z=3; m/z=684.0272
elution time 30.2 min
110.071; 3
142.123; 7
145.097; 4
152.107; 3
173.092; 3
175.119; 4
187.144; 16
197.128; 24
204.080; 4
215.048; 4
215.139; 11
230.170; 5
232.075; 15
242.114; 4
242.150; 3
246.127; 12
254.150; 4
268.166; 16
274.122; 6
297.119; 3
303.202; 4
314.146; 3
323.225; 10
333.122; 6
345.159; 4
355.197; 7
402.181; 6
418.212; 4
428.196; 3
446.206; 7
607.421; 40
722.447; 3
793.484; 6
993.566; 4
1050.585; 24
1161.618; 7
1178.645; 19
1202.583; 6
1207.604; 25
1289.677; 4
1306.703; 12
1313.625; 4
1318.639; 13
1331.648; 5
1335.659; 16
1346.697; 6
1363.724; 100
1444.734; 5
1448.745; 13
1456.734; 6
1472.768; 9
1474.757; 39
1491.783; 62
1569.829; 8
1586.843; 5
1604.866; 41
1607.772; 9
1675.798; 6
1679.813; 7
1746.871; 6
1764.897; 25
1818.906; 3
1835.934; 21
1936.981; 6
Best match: LTAC[+57.0215]LQGQQGAEADK[+304.2071]R [secure]
Modifications: carbamidomethylation on C4 and a TMTpro tag on K15
Formula: C78[13C]7H145N25[15N]2O29S
Share of listed intensity explained: 76%
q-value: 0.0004
From protein: Rho GTPase-activating protein 44 (Arhgap44, F1LQX4)
Residues: 50-65
Protein's organism: Rattus norvegicus
Neutral mass: 2049.060 Da
Residues whose order the peaks leave open: A11-E12
Explained peaks: y1 (175.119) | y2 (607.421) | y3 (722.447) | y4 (793.484) | y6 (993.566) | y7 (1050.585) | y8 (1178.645) | y9 (1306.703) | y10 (1363.724) | y11 (1491.783) | y12 (1604.866) | y13 (1764.897) | y14 (1835.934) | y15 (1936.981) | b2 (215.139) | b4 (446.206) | y8-NH3 (1161.618) | y9-NH3 (1289.677) | y10-NH3 (1346.697) | y11-NH3 (1474.757) | y12-H2O (1586.843) | y13-H2O (1746.871) | y14-NH3 (1818.906) | b2-H2O (197.128) | b3-H2O (268.166) | b4-H2O (428.196) | a2 (187.144) | a4 (418.212) | internal-TA-CO (145.097) | internal-TA (173.092) | internal-AC[+57.0215]-CO (204.080) | internal-AC[+57.0215] (232.075) | internal-LQ (242.150) | internal-C[+57.0215]L-CO (246.127) | internal-C[+57.0215]L (274.122) | internal-QGQ (314.146) | internal-TAC[+57.0215] (333.122) | internal-AC[+57.0215]L (345.159) | internal-C[+57.0215]LQ (402.181)

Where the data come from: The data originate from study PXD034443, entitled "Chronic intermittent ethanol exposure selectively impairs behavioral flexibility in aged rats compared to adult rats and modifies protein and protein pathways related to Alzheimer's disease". The sample derives from Rattus norvegicus. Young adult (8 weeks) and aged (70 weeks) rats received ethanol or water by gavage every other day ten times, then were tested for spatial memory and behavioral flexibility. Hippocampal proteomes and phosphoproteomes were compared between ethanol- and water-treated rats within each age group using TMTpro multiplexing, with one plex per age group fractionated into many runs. The sample: material: hippocampus; time: young adult (8 weeks old at start); tmt mix: ethanol gavage and water gavage rats; fraction: 17. enzyme=trypsin. Mass spectrometer: Q Exactive HF.